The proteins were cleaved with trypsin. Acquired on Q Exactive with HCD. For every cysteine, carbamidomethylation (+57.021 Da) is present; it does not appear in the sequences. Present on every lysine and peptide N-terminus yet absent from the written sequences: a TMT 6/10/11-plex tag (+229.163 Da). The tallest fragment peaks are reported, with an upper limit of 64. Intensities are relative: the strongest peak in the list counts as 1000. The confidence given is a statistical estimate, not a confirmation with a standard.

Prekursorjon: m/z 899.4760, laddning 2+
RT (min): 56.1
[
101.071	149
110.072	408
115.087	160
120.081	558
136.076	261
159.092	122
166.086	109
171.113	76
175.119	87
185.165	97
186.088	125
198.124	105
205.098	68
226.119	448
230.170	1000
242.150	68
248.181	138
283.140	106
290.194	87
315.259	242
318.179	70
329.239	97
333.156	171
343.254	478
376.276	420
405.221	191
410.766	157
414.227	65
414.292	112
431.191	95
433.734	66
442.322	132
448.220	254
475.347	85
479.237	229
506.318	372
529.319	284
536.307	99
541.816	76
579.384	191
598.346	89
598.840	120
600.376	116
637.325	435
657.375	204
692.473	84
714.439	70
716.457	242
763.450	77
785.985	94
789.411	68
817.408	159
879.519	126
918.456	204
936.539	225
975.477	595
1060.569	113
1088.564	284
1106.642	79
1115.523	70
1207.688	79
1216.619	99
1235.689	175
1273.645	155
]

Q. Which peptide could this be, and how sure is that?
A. {"LADQCTGLQGFLVF": "99%"}

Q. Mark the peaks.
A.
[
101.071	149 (imm(Q))
110.072	408 (?)
115.087	160 (?)
120.081	558 (imm(F))
136.076	261 (?)
159.092	122 (?)
166.086	109 (y1+)
171.113	76 (?)
175.119	87 (?)
185.165	97 (?)
186.088	125 (?)
198.124	105 (?)
205.098	68 (?)
226.119	448 (?)
230.170	1000 (whole tag)
242.150	68 (?)
248.181	138 (?)
283.140	106 (?)
290.194	87 (?)
315.259	242 (a1+)
318.179	70 (GFL internal)
329.239	97 (?)
333.156	171 (QGF internal)
343.254	478 (b1+)
376.276	420 (?)
405.221	191 (?)
410.766	157 (?)
414.227	65 (?)
414.292	112 (b2+)
431.191	95 (?)
433.734	66 (?)
442.322	132 (?)
448.220	254 (?)
475.347	85 (?)
479.237	229 (?)
506.318	372 (?)
529.319	284 (b3+)
536.307	99 (?)
541.816	76 (?)
579.384	191 (?)
598.346	89 (?)
598.840	120 (?)
600.376	116 (?)
637.325	435 (?)
657.375	204 (b4+)
692.473	84 (?)
714.439	70 (?)
716.457	242 (?)
763.450	77 (?)
785.985	94 (?)
789.411	68 (a5+)
817.408	159 (b5+)
879.519	126 (?)
918.456	204 (b6+)
936.539	225 (?)
975.477	595 (b7+)
1060.569	113 (a8+)
1088.564	284 (b8+)
1106.642	79 (?)
1115.523	70 (?)
1207.688	79 (?)
1216.619	99 (b9+)
1235.689	175 (?)
1273.645	155 (b10+)
]

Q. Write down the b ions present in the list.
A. b1, b2, b3, b4, b5, b6, b7, b8, b9 and b10.

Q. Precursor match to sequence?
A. That is an error of +2.3 ppm, since the calculated m/z is 899.4740.

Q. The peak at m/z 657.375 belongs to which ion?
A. m/z 657.375: b4+, the first 4 residues (LADQ), charge 1+.

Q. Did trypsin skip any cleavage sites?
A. There are none.